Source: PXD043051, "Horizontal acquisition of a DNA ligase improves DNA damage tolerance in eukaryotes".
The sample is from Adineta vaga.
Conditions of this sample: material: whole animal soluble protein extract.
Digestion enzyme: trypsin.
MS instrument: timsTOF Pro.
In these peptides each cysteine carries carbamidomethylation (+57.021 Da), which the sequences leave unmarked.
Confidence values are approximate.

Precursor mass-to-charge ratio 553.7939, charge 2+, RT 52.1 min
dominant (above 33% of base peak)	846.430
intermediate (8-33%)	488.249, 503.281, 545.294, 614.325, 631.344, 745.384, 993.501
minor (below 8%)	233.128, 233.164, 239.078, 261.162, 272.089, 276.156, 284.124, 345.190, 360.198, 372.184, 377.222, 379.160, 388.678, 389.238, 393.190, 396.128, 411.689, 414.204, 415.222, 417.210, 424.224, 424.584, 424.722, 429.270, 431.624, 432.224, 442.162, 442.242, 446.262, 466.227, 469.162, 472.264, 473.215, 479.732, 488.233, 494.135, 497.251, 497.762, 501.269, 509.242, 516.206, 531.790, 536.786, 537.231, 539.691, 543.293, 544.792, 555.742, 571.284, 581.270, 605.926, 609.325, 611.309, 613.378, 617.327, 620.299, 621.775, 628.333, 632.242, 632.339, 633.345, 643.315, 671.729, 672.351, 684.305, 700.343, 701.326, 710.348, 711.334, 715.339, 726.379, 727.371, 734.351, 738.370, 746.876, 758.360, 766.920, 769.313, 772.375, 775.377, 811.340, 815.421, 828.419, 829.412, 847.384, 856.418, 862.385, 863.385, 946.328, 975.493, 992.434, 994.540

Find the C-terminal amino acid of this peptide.
Lysine, K.

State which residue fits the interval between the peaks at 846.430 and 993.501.
The two peaks differ by 147.071; this matches phenylalanine (F), residue mass 147.068.

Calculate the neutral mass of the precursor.
Evaluating 2 × (m/z − 1.00728) gives 1105.573 Da.

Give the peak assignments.
a2+ = 233.16 | b2+ = 261.16 | y2+ = 276.16 | y3+ = 389.24 | y4+ = 446.26 | y9-H2O++ = 488.25 | y9++ = 497.25 | y5+ = 503.28 | prec-H2O++ = 544.79 | y6+ = 631.34 | b6-H2O+ = 643.32 | b7-H2O+ = 700.34 | b7-NH3+ = 701.33 | y7-H2O+ = 727.37 | y7+ = 745.38 | y8-H2O+ = 828.42 | y8-NH3+ = 829.41 | y8+ = 846.43 | y9-H2O+ = 975.49 | y9+ = 993.50

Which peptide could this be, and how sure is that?
- IFTNQGGIEK (99%)

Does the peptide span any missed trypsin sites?
None were missed.

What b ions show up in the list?
b2.